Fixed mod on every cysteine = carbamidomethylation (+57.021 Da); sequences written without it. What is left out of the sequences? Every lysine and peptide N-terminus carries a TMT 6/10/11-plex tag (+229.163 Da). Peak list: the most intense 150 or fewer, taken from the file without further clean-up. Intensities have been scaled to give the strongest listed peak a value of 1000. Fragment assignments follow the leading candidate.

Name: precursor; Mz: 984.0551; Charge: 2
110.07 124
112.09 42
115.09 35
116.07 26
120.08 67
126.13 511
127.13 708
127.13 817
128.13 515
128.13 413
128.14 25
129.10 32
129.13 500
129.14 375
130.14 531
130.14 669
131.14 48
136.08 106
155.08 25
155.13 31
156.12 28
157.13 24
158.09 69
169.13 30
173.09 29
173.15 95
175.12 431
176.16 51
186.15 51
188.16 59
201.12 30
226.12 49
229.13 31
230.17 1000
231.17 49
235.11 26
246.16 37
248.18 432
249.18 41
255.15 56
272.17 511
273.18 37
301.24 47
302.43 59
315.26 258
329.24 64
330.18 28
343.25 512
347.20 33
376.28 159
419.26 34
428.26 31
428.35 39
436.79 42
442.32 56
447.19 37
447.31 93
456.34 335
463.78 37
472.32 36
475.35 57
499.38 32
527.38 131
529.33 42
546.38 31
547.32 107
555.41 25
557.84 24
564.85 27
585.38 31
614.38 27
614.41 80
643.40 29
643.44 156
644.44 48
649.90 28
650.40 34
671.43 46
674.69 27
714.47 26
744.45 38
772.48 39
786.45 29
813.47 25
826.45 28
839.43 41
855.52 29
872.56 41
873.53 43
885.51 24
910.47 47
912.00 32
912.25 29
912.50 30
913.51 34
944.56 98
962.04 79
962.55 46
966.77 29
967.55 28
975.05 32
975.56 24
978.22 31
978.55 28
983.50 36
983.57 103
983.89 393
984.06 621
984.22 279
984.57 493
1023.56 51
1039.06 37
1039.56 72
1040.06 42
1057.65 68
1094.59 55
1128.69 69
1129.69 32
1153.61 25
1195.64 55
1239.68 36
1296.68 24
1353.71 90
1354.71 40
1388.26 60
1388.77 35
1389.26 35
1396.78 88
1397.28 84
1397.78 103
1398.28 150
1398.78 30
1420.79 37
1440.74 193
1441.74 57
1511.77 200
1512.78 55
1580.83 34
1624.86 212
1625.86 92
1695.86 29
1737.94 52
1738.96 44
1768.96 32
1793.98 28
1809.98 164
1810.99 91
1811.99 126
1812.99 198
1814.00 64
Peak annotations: 175.12 (y1), 246.16 (y2), 347.20 (y3), 547.32 (y5), 839.43 (y7), 910.47 (y8), 1023.56 (y9), 1094.59 (y10), 1195.64 (y11), 1296.68 (y12), 1353.71 (y13), 1440.74 (y14), 1511.77 (y15), 1624.86 (y16), 343.25 (b1), 456.34 (b2), 527.38 (b3), 614.41 (b4), 671.43 (b5), 772.48 (b6), 873.53 (b7), 944.56 (b8), 1057.65 (b9), 1128.69 (b10), 1420.79 (b12), 158.09 (y1-17), 229.13 (y2-17), 330.18 (y3-17), 428.26 (y4-18), 855.52 (b7-18), 315.26 (a1), 428.35 (a2), 499.38 (a3), 643.44 (a5), 975.05 (precursor-18^2+), 984.06 (precursor^2+), 155.08 (internal TA-18), 173.09 (internal TA), 201.12 (internal TV), 235.11 (internal AY), 112.09 (Imm-R-17), 136.08 (Imm-Y), 230.17 (cleaved tag), 126.13 (reporter ion), 127.13 (reporter ion), 127.13 (reporter ion), 128.13 (reporter ion), 128.13 (reporter ion), 128.14 (reporter ion), 129.13 (reporter ion), 129.14 (reporter ion), 130.14 (reporter ion), 130.14 (reporter ion), 131.14 (reporter ion), 231.17 (cleaved tag M+1), 644.44 (a5 M+1), 975.56 (precursor-18^2+ M+1), 984.57 (precursor^2+ M+1), 1129.69 (b10 M+1), 1354.71 (y13 M+1), 1441.74 (y14 M+1), 1512.78 (y15 M+1), 1625.86 (y16 M+1)
Top candidate: LLASGTTAIAYETVTAR (99%)
PTMs: only the fixed ones | Theoretical neutral mass: 1966.0938 Da | Precursor mass error: +0.9 ppm | Matched intensity: 66% | Backbone bonds with an ion: 14 of 16 | Order not fixed by the main ion series: Y11-E12, T13-V14

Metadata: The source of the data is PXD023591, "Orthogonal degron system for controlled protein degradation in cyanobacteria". Sample organism: Synechococcus elongatus PCC 7942 = FACHB-805. Sample conditions: strain: PCC 7942; method: TMT labelling, nanoLC-MS/MS Q Exactive HF-X, HCD DDA; mixed conditions: uninduced, 2 h induced, 4 h induced degron system (3 replicates each). The protease used was trypsin.